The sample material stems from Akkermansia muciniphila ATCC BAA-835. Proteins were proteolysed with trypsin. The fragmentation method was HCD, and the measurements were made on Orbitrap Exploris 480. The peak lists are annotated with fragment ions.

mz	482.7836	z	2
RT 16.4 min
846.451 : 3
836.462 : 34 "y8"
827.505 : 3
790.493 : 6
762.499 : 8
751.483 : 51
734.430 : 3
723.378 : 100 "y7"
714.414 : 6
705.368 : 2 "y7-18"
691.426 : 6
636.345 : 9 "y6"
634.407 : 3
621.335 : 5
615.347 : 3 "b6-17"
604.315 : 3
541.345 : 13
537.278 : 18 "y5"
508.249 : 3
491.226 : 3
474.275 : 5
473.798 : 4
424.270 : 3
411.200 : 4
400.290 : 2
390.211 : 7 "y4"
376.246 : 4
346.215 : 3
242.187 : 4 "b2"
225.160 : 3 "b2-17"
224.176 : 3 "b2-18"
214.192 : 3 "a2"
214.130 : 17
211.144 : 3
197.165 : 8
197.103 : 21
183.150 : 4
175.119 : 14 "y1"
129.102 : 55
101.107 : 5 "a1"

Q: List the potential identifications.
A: KISVFGSAR 99%
Further peaks fit a co-eluting peptide: GRPLPLGVR/2 at m/z 482.81, with b2 214.130, b4 424.270, y5 541.345, b6 634.407, b7 691.426, y7 751.483, b8 790.493